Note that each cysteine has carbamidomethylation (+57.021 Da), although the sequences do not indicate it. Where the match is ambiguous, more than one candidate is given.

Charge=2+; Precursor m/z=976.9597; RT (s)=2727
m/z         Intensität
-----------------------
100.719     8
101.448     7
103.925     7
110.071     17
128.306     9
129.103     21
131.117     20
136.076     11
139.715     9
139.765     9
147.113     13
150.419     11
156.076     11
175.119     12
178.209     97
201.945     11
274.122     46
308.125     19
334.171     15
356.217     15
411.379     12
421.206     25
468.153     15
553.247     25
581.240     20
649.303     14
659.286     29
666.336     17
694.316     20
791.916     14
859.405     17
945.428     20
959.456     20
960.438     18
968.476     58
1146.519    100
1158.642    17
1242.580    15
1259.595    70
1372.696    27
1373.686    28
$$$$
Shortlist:
* LCSGYLIDATTVTECLH (prob. 0.99)
Modifications: only the fixed ones; Elemental formula: C83H133N21O29S2; Precursor mass error: +1.5 ppm; Cleavages seen: 8 of 16; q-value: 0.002; Precursor neutral mass: 1951.905 Da; Specificity: one end was not made by the enzyme; Order taken from the database: L1-C2, S3-Y5, D8-A9, T11-V12, T13-L16
Fragment ions: 1146.519: y10; 1259.595: y11; 968.476: parent-NH3++; 274.122: b2; 659.286: y5; 1373.686: y12 M+1; 1372.696: y12; 421.206: int. SGYL; 553.247: a5; 694.316: b6; 581.240: b5; 308.125: int. SGY; 960.438: y8; 859.405: y7; 110.071: Imm-H; 666.336: a6; 334.171: int. GYL; 468.153: int. CSGY; 156.076: y1; 136.076: Imm-Y

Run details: MS/MS on Orbitrap Fusion ETD, fragmentation by HCD. Origin: chemical peptide synthesis.